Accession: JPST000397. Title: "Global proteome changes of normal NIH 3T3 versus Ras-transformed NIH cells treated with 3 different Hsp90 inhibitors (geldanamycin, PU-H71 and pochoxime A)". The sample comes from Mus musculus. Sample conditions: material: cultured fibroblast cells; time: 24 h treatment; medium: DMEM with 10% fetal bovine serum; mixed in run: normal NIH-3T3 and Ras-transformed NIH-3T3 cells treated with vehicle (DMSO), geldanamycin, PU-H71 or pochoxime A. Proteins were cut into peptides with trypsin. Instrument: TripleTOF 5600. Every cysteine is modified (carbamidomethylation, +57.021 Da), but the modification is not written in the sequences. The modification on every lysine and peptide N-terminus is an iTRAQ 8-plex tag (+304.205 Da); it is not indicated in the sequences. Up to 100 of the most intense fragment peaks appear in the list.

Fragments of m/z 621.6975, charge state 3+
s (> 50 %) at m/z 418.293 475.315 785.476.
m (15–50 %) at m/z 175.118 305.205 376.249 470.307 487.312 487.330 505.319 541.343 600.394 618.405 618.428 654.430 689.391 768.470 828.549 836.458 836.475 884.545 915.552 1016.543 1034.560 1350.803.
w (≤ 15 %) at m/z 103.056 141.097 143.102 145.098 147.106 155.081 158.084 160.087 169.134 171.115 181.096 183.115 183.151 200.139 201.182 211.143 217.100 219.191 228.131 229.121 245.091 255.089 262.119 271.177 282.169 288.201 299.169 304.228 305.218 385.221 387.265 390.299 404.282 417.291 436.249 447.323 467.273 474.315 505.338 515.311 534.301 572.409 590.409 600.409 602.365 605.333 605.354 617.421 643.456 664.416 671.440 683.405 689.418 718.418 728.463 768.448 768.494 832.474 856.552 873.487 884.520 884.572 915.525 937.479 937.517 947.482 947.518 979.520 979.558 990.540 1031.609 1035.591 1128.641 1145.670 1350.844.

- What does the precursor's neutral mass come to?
  Multiplying (m/z − 1.00728) by 3 gives a neutral mass of 1862.071 Da.

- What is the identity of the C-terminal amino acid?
  It is arginine (R).

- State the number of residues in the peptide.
  A total of 15 residues.

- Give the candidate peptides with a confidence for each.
  LGPVGGVFNLAM(+15.99)VLR
Reliability: 0.99

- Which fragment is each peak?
  - 175.118: y1
- 271.177: y2-NH3
- 288.201: y2
- 299.169: int. NLA
- 387.265: y3
- 390.299: a1
- 418.293: b1
- 447.323: a2
- 470.307: y4-CH4SO
- 475.315: b2
- 534.301: y4
- 541.343: y5-CH4SO
- 605.354: y5
- 654.430: y6-CH4SO
- 671.440: b4
- 718.418: y6
- 728.463: b5
- 768.470: y7-CH4SO
- 785.476: b6
- 832.474: y7
- 856.552: a7
- 884.545: b7
- 979.558: y8
- 1031.609: b8
- 1128.641: b9-NH3
- 1145.670: b9
Looks chimeric with: ISLPLPTFSSLNLR [z=3] - b3 618.405, y6 689.391, b5 828.549, y7 836.458, y9 1034.560